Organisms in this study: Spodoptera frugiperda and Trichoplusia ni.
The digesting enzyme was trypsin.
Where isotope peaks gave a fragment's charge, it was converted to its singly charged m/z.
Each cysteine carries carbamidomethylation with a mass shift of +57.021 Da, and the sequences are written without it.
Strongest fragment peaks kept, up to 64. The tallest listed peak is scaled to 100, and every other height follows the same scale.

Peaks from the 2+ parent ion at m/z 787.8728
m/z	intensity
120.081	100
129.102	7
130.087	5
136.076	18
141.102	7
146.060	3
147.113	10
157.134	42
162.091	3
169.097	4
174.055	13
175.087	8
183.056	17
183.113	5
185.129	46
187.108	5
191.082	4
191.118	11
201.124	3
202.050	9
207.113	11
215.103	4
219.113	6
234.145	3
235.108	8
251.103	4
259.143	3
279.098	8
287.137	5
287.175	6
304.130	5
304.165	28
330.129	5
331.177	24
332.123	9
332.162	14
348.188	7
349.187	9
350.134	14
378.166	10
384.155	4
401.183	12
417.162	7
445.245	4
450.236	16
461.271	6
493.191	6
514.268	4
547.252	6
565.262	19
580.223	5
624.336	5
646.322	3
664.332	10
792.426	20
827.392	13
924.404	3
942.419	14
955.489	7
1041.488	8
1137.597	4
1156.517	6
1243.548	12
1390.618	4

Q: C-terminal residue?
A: Lysine, symbol K.

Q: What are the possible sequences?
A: IAFSDVDYVDTW(ox)K
Probability correct: 0.90

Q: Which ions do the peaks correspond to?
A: 147.113 -> y1 | 349.187 -> y2 | 450.236 -> y3 | 565.262 -> y4 | 664.332 -> y5 | 827.392 -> y6 | 942.419 -> y7 | 1041.488 -> y8 | 1156.517 -> y9 | 1243.548 -> y10 | 1390.618 -> y11 | 185.129 -> b2 | 129.102 -> y1-H2O | 130.087 -> y1-NH3 | 331.177 -> y2-H2O | 332.162 -> y2-NH3 | 547.252 -> y4-H2O | 646.322 -> y5-H2O | 924.404 -> y7-H2O | 157.134 -> a2 | 187.108 -> int DV-CO | 191.118 -> int AF-CO | 207.113 -> int FS-CO | 215.103 -> int DV | 219.113 -> int AF | 235.108 -> int FS | 251.103 -> int DY-CO | 279.098 -> int DY | 304.130 -> int TW(ox) | 330.129 -> int DVD | 332.123 -> int FSD-H2O | 350.134 -> int FSD | 378.166 -> int VDY | 417.162 -> int SDVD | 493.191 -> int DVDY | 120.081 -> imm F | 136.076 -> imm Y

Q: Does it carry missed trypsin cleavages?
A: No, none.

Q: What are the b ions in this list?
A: b2.